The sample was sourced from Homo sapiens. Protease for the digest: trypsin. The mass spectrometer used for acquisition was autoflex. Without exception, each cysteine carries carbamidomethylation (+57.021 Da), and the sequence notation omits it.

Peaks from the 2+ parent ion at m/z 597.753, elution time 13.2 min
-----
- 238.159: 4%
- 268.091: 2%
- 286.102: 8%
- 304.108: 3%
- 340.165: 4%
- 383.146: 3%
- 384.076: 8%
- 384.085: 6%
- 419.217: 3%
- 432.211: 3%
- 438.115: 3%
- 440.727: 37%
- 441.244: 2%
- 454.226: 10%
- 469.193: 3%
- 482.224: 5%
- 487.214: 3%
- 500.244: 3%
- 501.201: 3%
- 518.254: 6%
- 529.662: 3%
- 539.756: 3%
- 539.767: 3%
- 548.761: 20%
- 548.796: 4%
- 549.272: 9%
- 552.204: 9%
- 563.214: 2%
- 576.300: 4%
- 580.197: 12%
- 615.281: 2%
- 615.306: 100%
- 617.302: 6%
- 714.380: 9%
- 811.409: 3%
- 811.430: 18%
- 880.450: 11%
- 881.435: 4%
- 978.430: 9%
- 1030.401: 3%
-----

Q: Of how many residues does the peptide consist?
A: 10 residues in total.

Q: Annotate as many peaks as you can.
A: {"286.102": "b3-98", "384.076": "b3", "440.727": "y8-98^2", "482.224": "b5-98", "500.244": "y4-18", "518.254": "y4", "548.761": "prec-98^2", "552.204": "a5", "580.197": "b5", "615.306": "y5", "714.380": "y6", "811.430": "y7", "880.450": "y8-98", "978.430": "y8", "1030.401": "b9-18"}

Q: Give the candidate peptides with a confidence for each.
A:
#1 SES[Phospho]PVPQNEK	0.99

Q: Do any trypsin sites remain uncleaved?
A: Zero missed sites.

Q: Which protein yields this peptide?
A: Bromodomain adjacent to zinc finger domain protein 2B (BAZ2B, Q9UIF8), residues 1678 to 1687.